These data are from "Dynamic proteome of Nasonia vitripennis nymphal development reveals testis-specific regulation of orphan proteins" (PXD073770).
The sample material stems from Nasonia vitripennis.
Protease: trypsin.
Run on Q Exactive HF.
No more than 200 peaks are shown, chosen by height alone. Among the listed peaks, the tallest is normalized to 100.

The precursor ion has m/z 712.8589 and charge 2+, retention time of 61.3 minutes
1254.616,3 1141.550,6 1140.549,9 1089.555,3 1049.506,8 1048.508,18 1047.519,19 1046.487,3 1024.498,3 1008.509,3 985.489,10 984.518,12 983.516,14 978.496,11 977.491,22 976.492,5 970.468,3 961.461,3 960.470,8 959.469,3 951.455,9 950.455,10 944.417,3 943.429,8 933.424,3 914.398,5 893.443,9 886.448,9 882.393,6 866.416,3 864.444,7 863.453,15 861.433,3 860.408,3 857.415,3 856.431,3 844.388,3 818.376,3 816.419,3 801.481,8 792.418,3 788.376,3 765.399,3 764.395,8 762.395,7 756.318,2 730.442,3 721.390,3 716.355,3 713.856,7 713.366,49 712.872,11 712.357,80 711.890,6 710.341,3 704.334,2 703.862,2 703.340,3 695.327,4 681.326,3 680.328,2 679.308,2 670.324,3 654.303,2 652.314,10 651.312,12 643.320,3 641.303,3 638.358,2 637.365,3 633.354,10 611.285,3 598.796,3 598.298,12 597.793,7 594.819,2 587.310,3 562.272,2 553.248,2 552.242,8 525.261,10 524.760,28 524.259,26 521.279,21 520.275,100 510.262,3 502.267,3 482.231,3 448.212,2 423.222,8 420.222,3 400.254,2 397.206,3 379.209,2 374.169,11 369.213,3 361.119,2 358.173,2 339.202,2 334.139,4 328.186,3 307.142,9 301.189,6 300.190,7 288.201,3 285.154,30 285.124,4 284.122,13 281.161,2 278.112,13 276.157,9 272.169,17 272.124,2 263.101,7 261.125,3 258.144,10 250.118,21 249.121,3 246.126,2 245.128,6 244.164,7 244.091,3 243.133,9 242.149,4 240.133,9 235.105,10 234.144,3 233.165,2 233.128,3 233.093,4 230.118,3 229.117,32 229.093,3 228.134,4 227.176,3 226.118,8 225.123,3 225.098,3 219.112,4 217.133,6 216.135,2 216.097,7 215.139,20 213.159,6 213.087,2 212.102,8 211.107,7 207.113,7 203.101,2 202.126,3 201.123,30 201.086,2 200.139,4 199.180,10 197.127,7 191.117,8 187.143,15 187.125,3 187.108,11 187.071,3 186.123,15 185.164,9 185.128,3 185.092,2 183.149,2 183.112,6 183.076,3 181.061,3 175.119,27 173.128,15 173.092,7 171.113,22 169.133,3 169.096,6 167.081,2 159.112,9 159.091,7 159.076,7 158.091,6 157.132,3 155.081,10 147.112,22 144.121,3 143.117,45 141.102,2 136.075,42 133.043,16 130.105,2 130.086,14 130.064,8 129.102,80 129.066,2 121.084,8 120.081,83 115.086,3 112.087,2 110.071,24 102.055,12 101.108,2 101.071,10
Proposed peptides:
1. GINYNTEIPFEK 0.99
Molecular formula: C65H97N15O21; Mass error: +3.4 ppm; Cleavages seen: 10 of 11; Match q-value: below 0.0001; From protein: Cell division cycle 5-like protein (100120676, A0A7M7G4T3); Residues: 207-218; Precursor neutral mass: 1423.703 Da
Matched peaks: {"147.112": "y1", "276.157": "y2", "423.222": "y3", "520.275": "y4", "633.354": "y5", "762.395": "y6", "863.453": "y7", "977.491": "y8", "1140.549": "y9", "1254.616": "y10", "171.113": "b2", "285.154": "b3", "448.212": "b4", "129.102": "y1-H2O", "130.086": "y1-NH3", "258.144": "y2-H2O", "502.267": "y4-H2O", "959.469": "y8-H2O", "960.470": "y8-NH3", "562.272": "y9-NH3++", "143.117": "a2", "420.222": "a4", "704.334": "parent-NH3++", "374.169": "internal PFE", "101.108": "K immonium", "102.055": "E immonium", "120.081": "F immonium", "136.075": "Y immonium", "121.084": "F immonium M+1", "130.105": "y1-H2O M+1", "144.121": "a2 M+1", "521.279": "y4 M+1", "978.496": "y8 M+1", "1141.550": "y9 M+1"}